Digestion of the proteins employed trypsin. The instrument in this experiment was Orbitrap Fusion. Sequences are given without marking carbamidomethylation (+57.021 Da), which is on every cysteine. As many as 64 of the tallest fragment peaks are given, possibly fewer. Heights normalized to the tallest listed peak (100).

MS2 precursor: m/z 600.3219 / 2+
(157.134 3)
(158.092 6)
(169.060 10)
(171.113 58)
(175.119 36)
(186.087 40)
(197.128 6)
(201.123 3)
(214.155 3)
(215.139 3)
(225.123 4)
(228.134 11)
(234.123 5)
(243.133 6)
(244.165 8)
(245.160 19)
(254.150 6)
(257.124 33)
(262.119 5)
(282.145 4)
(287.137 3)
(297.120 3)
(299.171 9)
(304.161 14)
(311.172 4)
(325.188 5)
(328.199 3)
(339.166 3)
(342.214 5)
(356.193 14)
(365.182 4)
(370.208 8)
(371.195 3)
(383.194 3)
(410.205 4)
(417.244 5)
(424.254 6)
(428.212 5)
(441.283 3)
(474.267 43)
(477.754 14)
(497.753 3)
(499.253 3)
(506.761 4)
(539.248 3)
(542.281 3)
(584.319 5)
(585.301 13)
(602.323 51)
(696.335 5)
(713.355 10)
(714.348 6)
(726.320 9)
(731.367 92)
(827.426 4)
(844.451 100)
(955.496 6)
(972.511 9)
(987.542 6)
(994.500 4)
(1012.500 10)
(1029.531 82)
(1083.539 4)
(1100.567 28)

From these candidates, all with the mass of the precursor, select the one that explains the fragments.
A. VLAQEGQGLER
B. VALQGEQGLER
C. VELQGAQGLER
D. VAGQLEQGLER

Choose D, VAGQLEQGLER. Matched b and y ions stand at 6 for A, 9 for B, 6 for C and 13 for D.

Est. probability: 99%
Annotation: 158.092 (y1-NH3), 171.113 (b2), 175.119 (y1), 186.087 (int(GQ)), 215.139 (int(LE-CO)), 225.123 (int(LE-H2O)), 228.134 (b3), 243.133 (int(LE)), 257.124 (int(AGQ)), 287.137 (y2-NH3), 299.171 (int(GQL)), 304.161 (y2), 328.199 (a4), 339.166 (b4-NH3), 356.193 (b4), 370.208 (int(AGQL)), 417.244 (y3), 428.212 (int(GQLE)), 474.267 (y4), 477.754 (y8-H2O++), 499.253 (int(QLEQ)), 506.761 (y9-NH3++), 584.319 (y5-H2O), 585.301 (y5-NH3), 602.323 (y5), 713.355 (y6-H2O), 714.348 (y6-NH3), 731.367 (y6), 827.426 (y7-NH3), 844.451 (y7), 972.511 (y8), 1012.500 (y9-NH3), 1029.531 (y9), 1083.539 (y10-NH3), 1100.567 (y10)